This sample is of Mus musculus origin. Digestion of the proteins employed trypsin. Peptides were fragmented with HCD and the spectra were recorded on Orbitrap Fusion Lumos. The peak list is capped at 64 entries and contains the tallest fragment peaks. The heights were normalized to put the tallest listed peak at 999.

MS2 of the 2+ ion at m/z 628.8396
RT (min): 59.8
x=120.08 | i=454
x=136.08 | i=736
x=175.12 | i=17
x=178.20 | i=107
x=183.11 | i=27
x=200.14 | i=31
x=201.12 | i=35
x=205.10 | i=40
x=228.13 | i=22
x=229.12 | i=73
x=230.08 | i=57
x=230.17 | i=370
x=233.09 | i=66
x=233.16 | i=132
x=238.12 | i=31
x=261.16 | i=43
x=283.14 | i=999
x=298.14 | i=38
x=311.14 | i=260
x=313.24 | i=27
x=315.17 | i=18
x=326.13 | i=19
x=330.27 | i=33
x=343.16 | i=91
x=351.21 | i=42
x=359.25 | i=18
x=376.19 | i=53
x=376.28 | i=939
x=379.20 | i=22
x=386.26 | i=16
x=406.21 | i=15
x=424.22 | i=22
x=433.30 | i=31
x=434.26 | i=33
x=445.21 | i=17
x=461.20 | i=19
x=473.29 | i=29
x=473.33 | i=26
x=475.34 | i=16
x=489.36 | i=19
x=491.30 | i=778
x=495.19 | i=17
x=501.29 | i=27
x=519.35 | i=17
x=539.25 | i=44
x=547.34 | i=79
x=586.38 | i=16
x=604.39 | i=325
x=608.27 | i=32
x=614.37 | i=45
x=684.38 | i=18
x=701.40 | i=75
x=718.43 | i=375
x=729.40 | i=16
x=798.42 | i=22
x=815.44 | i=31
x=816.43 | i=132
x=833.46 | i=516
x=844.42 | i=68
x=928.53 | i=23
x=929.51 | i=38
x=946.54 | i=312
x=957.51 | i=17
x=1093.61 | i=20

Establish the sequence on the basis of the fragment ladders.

The neutral mass of the precursor (m/z 628.8396, 2+) is 1255.665 Da.

y series, C-terminal residue first, counted from water plus a proton (19.018):
y1 376.28: +357.26 = K(+229.16)
y2 491.30: +115.02 = D
y3 604.39: +113.09 = L/I
y4 718.43: +114.04 = N
y5 833.46: +115.03 = D
y6 946.54: +113.08 = L/I
y7 1093.61: +147.07 = F
From the final y ion to the whole peptide (MH+): 163.06 = Y

b series, N-terminal residue first, counted from a proton (1.007):
b2 311.14: +310.13 = a gap consistent with F + Y
b3 424.22: +113.08 = L/I
b4 539.25: +115.03 = D

The peptide that matches is YFLDNLDK[+229.1629], with a calculated mass of 1255.665 Da. The steps do not tell L from I, so the letters chosen there are not shown by the ladders.

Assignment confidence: almost certain, 99%
Ions assigned: 120.08 = Imm-F, 136.08 = Imm-Y, 200.14 = int NL-CO, 201.12 = int LD-CO, 228.13 = int NL, 229.12 = int LD, 230.08 = int DN, 230.17 = cleaved tag, 233.16 = int FL-CO, 261.16 = int FL, 283.14 = a2+, 311.14 = b2+, 343.16 = int LDN, 351.21 = y4-NH3++, 359.25 = y1-NH3+, 376.19 = int FLD, 376.28 = y1+, 406.21 = b3-H2O+, 424.22 = b3+, 473.29 = y2-H2O+, 491.30 = y2+, 539.25 = b4+, 586.38 = y3-H2O+, 604.39 = y3+, 701.40 = y4-NH3+, 718.43 = y4+, 815.44 = y5-H2O+, 816.43 = y5-NH3+, 833.46 = y5+, 928.53 = y6-H2O+, 929.51 = y6-NH3+, 946.54 = y6+, 1093.61 = y7+